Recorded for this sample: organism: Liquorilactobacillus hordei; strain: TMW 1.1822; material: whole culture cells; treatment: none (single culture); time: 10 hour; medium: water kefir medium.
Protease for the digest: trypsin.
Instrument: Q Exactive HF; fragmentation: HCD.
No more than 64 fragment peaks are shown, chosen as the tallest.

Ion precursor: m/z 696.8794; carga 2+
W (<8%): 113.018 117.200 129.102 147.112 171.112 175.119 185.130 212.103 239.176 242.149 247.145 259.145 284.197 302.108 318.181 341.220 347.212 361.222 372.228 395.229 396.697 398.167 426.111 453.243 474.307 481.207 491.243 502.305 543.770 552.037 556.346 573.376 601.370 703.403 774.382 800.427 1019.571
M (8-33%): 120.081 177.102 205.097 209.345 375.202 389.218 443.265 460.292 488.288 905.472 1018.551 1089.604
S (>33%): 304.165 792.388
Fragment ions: 120.081 F immonium, 129.102 y1-H2O, 147.112 y1, 171.112 int(VA), 177.102 a2, 185.130 int(AL), 205.097 b2, 212.103 int(PN), 247.145 int(FV), 284.197 int(VAL), 304.165 b3, 318.181 int(FVA), 375.202 b4, 395.229 y3, 396.697 y7^2, 398.167 int(PNGE), 453.243 y8^2, 460.292 a5, 488.288 b5, 573.376 a6, 601.370 b6, 774.382 y7-H2O, 792.388 y7, 905.472 y8, 1018.551 y9
Possible sequences: {"GFVALLPNGETFK": "near certain"}
PTMs: none; Theoretical neutral mass: 1391.7449 Da; Precursor error: -0.5 ppm; Explained intensity: 77%; Cleavages seen: 7 of 12; Measured neutral mass: 1391.744 Da